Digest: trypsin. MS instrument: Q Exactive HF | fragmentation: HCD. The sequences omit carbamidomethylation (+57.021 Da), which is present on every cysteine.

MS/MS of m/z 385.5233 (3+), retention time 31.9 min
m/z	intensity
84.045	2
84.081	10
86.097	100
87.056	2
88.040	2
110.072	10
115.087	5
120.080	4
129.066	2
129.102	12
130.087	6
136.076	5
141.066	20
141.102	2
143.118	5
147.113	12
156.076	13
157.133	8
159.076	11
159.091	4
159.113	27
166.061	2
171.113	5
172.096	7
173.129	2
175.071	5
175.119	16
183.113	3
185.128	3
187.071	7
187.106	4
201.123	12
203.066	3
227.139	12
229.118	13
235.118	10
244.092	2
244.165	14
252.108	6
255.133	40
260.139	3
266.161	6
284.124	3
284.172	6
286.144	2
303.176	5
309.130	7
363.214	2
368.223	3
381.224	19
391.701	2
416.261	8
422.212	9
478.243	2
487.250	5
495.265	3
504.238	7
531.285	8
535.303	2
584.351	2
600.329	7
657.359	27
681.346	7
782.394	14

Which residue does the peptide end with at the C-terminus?
Lysine, i.e. K.

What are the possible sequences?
{"ADSVTWNPHK": "99%"}

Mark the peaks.
84.081: immonium K-NH3; 87.056: immonium N; 88.040: immonium D; 110.072: immonium H; 129.102: y1-H2O+; 130.087: y1-NH3+; 147.113: y1+; 159.076: a2+; 159.091: immonium W; 187.071: b2+; 266.161: y2-H2O+; 284.172: y2+; 363.214: y3-H2O+; 381.224: y3+; 391.701: y6++; 478.243: y4-NH3+; 495.265: y4+; 681.346: y5+; 782.394: y6+

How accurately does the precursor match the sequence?
The error is -3.1 ppm, given a calculated m/z of 385.5245.

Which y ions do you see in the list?
y1, y2, y3, y4, y5 and y6.

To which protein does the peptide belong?
Glutamate decarboxylase (Gad1, P20228), residues 313 to 322; it is shared, with other genes numbering 1.

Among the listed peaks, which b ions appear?
b2.